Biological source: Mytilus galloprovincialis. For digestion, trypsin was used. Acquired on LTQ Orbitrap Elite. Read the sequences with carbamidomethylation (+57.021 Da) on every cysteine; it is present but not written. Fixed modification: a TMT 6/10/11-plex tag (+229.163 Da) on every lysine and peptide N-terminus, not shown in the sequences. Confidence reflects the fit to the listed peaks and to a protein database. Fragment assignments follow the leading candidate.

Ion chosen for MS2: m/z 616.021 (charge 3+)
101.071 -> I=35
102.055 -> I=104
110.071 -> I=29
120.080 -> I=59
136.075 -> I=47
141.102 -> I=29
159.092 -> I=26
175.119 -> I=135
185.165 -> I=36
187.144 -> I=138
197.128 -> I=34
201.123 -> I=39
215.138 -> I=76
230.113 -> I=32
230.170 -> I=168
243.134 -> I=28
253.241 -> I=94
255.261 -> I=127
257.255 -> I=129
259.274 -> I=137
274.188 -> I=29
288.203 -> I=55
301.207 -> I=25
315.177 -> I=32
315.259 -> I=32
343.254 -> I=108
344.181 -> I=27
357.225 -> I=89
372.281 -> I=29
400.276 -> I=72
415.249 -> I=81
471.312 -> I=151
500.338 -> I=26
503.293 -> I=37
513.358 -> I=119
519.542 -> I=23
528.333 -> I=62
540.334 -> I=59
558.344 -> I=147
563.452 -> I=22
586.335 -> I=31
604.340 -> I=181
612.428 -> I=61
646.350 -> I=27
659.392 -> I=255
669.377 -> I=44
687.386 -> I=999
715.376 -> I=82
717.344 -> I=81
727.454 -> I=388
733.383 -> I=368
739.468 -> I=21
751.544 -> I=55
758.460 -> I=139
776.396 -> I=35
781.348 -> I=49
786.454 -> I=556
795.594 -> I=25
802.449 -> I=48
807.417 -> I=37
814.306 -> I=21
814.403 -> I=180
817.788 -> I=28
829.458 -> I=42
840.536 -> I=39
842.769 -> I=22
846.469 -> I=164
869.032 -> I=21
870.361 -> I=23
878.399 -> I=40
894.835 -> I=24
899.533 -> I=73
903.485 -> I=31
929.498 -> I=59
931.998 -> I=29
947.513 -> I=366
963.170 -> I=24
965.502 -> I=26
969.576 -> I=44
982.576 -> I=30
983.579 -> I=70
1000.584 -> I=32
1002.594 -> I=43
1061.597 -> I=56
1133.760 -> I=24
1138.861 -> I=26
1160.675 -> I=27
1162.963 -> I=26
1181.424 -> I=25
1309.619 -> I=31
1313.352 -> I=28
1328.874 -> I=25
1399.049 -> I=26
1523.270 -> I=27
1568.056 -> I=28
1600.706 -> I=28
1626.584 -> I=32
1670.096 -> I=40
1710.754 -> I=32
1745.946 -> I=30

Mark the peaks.
175.119 [y1 +R], 274.188 [y2 +V], 503.293 [y4 +QT], 604.340 [y5 +T], 733.383 [y6 +E], 846.469 [y7 +L], 947.513 [y8 +T], 343.254 [b1 +L], 471.312 [b2 +Q], 558.344 [b3 +S], 687.386 [b4 +E], 786.454 [b5 +V], 899.533 [b6 +I], 1000.584 [b7 +T], 357.225 [y3-H2O], 586.335 [y5-H2O], 715.376 [y6-H2O], 929.498 [y8-H2O], 540.334 [b3-H2O], 669.377 [b4-H2O], 982.576 [b7-H2O], 315.259 [a1], 659.392 [a4], 758.460 [a5], 187.144 [int(IT-CO)], 197.128 [int(IT-H2O)], 201.123 [int(TV)], 215.138 [int(IT)], 230.113 [int(TQ)], 243.134 [int(LE)], 344.181 [int(TLE)], 101.071 [immonium Q], 102.055 [immonium E], 230.170 [cleaved tag]

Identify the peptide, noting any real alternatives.
#1 LQSEVITLETQTVR, 99%

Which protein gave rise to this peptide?
Uncharacterized protein (MGAL_10B018132, A0A8B6GAU2), residues 388 to 401.

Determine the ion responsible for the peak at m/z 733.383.
m/z 733.383, ion y6, the last 6 residues (ETQTVR), charge 1+.

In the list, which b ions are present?
b1, b2, b3, b4, b5, b6 and b7.